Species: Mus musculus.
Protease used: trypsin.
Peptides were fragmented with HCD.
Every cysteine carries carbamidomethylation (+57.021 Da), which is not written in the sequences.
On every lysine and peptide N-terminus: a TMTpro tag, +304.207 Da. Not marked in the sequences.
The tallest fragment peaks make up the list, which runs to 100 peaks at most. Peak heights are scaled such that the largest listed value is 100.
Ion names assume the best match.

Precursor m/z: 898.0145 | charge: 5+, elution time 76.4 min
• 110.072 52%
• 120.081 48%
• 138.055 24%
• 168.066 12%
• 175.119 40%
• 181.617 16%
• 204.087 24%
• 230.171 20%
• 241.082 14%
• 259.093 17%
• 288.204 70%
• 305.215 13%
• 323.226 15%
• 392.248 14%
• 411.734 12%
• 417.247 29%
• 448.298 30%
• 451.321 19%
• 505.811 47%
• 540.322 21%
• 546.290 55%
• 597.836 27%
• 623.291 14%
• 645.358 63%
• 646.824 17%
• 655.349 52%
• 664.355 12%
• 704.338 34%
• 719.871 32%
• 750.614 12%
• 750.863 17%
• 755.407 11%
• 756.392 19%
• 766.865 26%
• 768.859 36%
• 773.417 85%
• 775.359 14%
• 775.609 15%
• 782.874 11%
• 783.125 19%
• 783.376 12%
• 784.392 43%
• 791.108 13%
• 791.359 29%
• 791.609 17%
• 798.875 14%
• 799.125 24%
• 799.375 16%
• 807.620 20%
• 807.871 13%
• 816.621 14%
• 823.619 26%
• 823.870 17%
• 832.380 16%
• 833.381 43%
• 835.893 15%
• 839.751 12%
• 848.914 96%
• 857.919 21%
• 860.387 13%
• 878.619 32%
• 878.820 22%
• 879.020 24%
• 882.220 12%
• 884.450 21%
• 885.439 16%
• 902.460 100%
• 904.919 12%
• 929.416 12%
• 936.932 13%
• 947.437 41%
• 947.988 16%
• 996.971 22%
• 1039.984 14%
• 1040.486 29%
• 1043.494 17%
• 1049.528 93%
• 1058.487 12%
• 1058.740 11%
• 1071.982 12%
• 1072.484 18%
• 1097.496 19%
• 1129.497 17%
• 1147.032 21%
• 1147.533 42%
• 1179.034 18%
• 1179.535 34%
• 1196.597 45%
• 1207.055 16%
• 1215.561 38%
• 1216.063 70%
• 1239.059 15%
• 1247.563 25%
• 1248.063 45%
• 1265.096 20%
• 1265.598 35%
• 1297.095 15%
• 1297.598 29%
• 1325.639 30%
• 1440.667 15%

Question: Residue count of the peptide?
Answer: A total of 31 residues.

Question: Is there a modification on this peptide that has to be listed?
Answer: Yes, specifically phosphorylation on S5 and oxidation on M20.

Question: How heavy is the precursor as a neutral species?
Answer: It comes to 4485.036 Da, via (m/z − 1.00728) × 5.

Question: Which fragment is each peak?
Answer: 175.119 = y1 +R | 288.204 = y2 +I | 417.247 = y3 +E | 546.290 = y4 +E | 645.358 = y5 +V | 773.417 = y6 +Q | 902.460 = y7 +E | 1049.528 = y8 +F | 1196.597 = y9 +F | 1325.639 = y10 +E | 1440.667 = y11 +D | 1071.982 = y16^2 | 1129.497 = y17^2 +D | 1179.034 = y18^2 +V | 1247.563 = y19^2 +H | 1297.095 = y20^2 +V | 392.248 = b1 +S | 448.298 = b3^2 +AK | 505.811 = b4^2 +D | 646.824 = b6^2 +S[Phospho]D | 704.338 = b7^2 +D | 768.859 = b8^2 +E | 833.381 = b9^2 +E | 947.437 = b11^2 +EV | 996.971 = b12^2 +V | 1097.496 = b22^3 | 755.407 = y6-H2O | 756.392 = y6-NH3 | 884.450 = y7-H2O | 885.439 = y7-NH3 | 1039.984 = y16-CH4SO^2 | 1147.032 = y18-CH4SO^2 | 1215.561 = y19-CH4SO^2 | 1239.059 = y19-NH3^2 | 1265.096 = y20-CH4SO^2 | 540.322 = b5-H3PO4^2 | 597.836 = b6-H3PO4^2 | 655.349 = b7-H3PO4^2 | 719.871 = b8-H3PO4^2 | 784.392 = b9-H3PO4^2 | 848.914 = b10-H3PO4^2 | 947.988 = b12-H3PO4^2 | 241.082 = EE-H2O internal | 259.093 = EE internal | 110.072 = immonium H | 120.081 = immonium F | 305.215 = intact tag | 1040.486 = y16-CH4SO^2+i | 1072.484 = y16^2+i | 1147.533 = y18-CH4SO^2+i | 1179.535 = y18^2+i | 1216.063 = y19-CH4SO^2+i | 1248.063 = y19^2+i | 1265.598 = y20-CH4SO^2+i | 1297.598 = y20^2+i

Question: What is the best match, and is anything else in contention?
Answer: SAKDS[Phospho]DDEEEVVHVDRDHFM[Oxidation]DEFFEQVEEIR - 98%

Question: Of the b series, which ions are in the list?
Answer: b1, b3, b4, b6, b7, b8, b9, b11, b12 and b22.

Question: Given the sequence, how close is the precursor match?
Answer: With a calculated m/z of 898.0121, the error comes to +2.7 ppm.

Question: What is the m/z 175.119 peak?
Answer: At m/z 175.119 the ion is y1, which denotes the last residue (R), charge 1+.

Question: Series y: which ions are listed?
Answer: y1, y2, y3, y4, y5, y6, y7, y8, y9, y10, y11, y16, y17, y18, y19 and y20.